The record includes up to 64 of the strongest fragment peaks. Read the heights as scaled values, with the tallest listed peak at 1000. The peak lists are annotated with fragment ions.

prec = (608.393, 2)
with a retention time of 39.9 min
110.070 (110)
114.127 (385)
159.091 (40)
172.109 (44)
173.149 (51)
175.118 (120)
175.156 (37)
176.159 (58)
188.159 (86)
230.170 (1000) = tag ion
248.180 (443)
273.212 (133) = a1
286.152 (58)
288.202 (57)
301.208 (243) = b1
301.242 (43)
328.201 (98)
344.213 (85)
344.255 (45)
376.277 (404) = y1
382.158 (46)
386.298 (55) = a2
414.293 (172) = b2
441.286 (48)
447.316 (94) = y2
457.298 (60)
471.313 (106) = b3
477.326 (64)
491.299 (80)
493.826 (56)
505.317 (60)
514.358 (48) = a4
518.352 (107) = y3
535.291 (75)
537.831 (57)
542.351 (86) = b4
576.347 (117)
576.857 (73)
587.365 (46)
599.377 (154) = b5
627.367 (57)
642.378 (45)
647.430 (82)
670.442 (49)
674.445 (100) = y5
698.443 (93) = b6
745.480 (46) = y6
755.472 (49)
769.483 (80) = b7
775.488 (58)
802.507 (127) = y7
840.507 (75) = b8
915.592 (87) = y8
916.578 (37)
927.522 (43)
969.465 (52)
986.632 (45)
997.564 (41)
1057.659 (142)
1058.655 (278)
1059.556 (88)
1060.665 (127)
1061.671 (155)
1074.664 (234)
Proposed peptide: [+229.1629]-ALGAGVAAK[+229.1629] (0.99)
PTMs: a TMT 6/10/11-plex tag on the N-terminus and a TMT 6/10/11-plex tag on K9
Monoisotopic mass: 1214.7753 Da
Protein match: Transferrin receptor protein 1 (Tfrc, Q62351)
Residues: 413-421
Organism: Mus musculus
Neutral mass: 1214.771 Da

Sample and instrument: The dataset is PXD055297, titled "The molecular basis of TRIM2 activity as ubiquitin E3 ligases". Species in the dataset: Homo sapiens and Mus musculus. The sample: method: TMT isobaric labelling, high pH reversed-phase fractionation, nanoLC-MS/MS DDA; fraction: fraction 3. The proteins had been digested by trypsin. Frag. method: HCD.